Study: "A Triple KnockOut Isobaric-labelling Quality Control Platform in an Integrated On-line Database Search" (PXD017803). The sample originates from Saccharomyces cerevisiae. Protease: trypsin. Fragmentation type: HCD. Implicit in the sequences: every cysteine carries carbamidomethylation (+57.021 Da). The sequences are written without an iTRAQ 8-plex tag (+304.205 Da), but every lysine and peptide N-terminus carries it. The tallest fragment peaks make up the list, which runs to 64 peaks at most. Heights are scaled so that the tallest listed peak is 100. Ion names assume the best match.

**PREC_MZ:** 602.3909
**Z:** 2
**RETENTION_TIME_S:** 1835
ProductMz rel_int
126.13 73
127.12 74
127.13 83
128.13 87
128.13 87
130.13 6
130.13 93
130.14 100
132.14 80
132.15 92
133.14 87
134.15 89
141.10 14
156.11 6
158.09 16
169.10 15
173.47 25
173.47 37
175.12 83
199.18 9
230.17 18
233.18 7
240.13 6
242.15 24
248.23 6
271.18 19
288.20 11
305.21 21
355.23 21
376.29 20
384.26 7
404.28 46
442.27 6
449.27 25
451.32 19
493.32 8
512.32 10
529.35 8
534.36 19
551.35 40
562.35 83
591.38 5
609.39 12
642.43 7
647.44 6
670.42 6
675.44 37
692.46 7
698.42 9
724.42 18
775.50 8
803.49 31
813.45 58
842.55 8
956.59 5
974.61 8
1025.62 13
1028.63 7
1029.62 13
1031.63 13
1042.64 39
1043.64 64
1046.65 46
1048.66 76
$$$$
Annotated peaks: 175.12 [y1 +R]; 288.20 [y2 +L]; 529.35 [y4 +QL]; 642.43 [y5 +I]; 842.55 [y7 +SL]; 449.27 [b2 +GS]; 562.35 [b3 +L]; 675.44 [b4 +I]; 803.49 [b5 +Q]; 158.09 [y1-NH3]; 271.18 [y2-NH3]; 384.26 [y3-NH3]; 512.32 [y4-NH3]; 534.36 [a3]; 647.44 [a4]; 775.50 [a5]; 305.21 [whole tag]
Ranked matches: {"GSLIQLLR": "confident"}
Mods: only the fixed ones; Molecular formula: C47[13C]7H98N15[15N]O14; Calculated mass: 1202.7654 Da; Matched intensity: 19%; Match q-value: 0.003; Source protein: Nucleolar GTP-binding protein 2 (NOG2, P53742); Species: Saccharomyces cerevisiae; Stretches of unproven order: none